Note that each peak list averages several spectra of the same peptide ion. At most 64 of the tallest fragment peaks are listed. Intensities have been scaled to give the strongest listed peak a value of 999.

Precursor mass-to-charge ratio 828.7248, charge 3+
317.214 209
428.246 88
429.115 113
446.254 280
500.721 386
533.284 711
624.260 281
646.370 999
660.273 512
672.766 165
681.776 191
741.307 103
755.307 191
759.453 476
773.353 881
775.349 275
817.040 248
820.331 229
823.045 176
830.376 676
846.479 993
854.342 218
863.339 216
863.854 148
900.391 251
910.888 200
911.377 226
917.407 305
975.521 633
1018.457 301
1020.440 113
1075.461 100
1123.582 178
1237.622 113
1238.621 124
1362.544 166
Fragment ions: y3 = 317.214; y4 = 446.254; y5 = 533.284; y6 = 646.370; y7 = 759.453; y8 = 846.479; y9 = 975.521; y11 = 1237.622; b5 = 660.273; b6 = 773.353; b7 = 830.376; b8 = 917.407; b9 = 1018.457; b11 2+ = 624.260; b12 = 1362.544; b12 2+ = 681.776; b13 2+ = 755.307; b15 2+ = 863.339; y4-H2O = 428.246; b9-H2O 2+ = 500.721; b12-H2O 2+ = 672.766; b15-H2O 2+ = 854.342; b16-H2O 2+ = 910.888; b16-NH3 2+ = 911.377; b19-H2O 2+ = 1075.461; precursor-NH3 3+ = 823.045; b15 2+ iso1 = 863.854; y11 iso1 = 1238.621
Call: HLDMYLGSTNDDFESLLSEIGK
Confidence: 0.99
Alternative assignments: none
Mods: none
Explained intensity: 87%
Order not fixed by the main ion series: H1-Y5, N10-D11, I20-K22

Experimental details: The sample was sourced from Zea mays. Peptides were fragmented with CID.